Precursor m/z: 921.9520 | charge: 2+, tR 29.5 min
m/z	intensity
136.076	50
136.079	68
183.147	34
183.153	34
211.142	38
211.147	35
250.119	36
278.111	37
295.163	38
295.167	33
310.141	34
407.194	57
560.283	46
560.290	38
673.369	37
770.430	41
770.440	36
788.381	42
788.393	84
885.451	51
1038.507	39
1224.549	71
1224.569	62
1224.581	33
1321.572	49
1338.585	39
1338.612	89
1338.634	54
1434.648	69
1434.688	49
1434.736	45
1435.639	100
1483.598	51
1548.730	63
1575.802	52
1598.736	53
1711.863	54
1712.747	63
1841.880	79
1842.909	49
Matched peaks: 136.08 (imm. Y), 183.15 (a2), 211.14 (b2), 295.17 (y2), 770.43 (b7), 1434.69 (b13), 1548.73 (b14), 1712.75 (y15-17)
First choice: IPPPDIHIDSYGENYL - good
Modifications: none | Molecular formula: C85H123N19O27 | Calculated monoisotopic mass: 1841.8836 Da | Precursor mass error: +3.2 ppm | Explained intensity: 18% | Cleavages seen: 4 of 15 | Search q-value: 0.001 | Organism: Homo sapiens | Neutral mass: 1841.889 Da | Residues the ladder does not order: I1-P2, P3-H7, I8-E13, Y15-L16

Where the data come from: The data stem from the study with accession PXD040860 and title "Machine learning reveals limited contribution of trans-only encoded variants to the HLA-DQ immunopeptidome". The sample comes from Homo sapiens. Recorded for this sample: run type: fraction series; strain: IHW09072; material: HLA-homozygous B lymphoblastoid cells; medium: RPMI with 15% fetal bovine serum and sodium pyruvate; extract: HLA-DQ-bound peptides (SPVL3 antibody affinity eluate); fraction: RP-HPLC fraction 23. Digestion protocol: none (no protease). Acquisition instrument: TripleTOF 5600.